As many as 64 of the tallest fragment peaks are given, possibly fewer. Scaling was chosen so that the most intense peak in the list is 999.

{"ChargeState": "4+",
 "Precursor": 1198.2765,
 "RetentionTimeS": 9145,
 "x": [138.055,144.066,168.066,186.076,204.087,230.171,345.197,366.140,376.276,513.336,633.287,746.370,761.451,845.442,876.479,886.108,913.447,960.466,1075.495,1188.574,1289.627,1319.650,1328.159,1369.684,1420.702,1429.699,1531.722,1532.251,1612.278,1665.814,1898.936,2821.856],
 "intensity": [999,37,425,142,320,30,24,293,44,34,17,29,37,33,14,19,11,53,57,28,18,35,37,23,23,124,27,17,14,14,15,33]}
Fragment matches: y1 +K(tmt) = 376.276 | y2 +H = 513.336 | y4 +TF = 761.451 | y5 +D = 876.479 | b1 +(tmt)-D = 345.197 | b3 +QC(cam) = 633.287 | b4 +I = 746.370 | b5 +V = 845.442 | b6 +D = 960.466 | b7 +D = 1075.495 | b8 +I = 1188.574 | b9 +T = 1289.627 | b12 +YNV = 1665.814 | oxonium HexNAc fragment = 138.055 | oxonium HexNAc fragment = 144.066 | oxonium HexNAc-2H2O = 168.066 | oxonium HexNAc-H2O = 186.076 | oxonium HexNAc = 204.087 | oxonium HexHexNAc = 366.140 | Y0²⁺ = 1328.159 | Y1²⁺ = 1429.699 | Y3²⁺ = 1612.278 | cleaved tag = 230.171
Possible identities:
1. (tmt)-DQC(cam)IVDDITYNVNDTFHK(tmt), glycosylated (about 2134 Da of glycan, composition uncertain), taking the precursor as the M+1 isotope peak (90%)

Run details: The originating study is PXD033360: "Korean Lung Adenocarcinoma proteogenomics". The sample derives from Homo sapiens. Proteins were proteolysed with trypsin. Data were collected with HCD fragmentation on Q Exactive.